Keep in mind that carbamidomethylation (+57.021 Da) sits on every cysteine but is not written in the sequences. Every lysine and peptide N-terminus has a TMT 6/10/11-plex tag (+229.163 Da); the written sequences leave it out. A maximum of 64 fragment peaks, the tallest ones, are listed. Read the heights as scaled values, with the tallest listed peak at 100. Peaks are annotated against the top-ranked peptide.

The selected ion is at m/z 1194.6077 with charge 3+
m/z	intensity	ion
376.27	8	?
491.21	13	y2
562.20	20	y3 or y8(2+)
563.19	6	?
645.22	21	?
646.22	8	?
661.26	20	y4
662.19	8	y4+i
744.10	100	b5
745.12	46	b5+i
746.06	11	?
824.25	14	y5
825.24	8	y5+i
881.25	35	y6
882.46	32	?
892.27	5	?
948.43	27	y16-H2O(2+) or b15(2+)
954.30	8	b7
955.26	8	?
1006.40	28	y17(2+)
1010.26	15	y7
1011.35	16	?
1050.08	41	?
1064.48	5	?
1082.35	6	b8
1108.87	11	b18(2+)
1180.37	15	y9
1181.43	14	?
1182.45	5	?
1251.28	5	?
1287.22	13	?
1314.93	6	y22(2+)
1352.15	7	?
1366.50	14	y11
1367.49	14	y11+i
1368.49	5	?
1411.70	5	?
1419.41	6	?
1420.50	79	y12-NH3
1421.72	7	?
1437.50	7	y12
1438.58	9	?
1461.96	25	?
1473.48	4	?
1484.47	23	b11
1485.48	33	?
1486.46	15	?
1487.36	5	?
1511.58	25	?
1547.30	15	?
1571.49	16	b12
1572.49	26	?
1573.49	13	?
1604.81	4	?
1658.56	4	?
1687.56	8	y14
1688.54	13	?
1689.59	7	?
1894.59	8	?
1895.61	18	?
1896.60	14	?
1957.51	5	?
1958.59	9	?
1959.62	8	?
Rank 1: DANDVPIQCEISPLISYAGEGLEGYVADK, probability 99%
Calculated mass: 3580.8013 Da
Error: -0.0 ppm
Intensity explained: 52%
Cleavages seen: 14 of 28
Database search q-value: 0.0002
Source protein: UDP-N-acetylhexosamine pyrophosphorylase (Uap1, Q91YN5)
Protein positions: 473-501
Species: Mus musculus
Stretches of unproven order: D1-V5, P6-I7, C9-I11, P13-I15, S16-Y17, G19-E20, G21-L22, V26-A27, D28-K29

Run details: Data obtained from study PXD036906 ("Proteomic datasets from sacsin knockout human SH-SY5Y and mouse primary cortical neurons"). In terms of species, the sample is from Mus musculus. Peptides were generated by digestion with trypsin. Fragment ions were generated by CID. Low-resolution MS/MS; allow 0.5 m/z on fragment masses.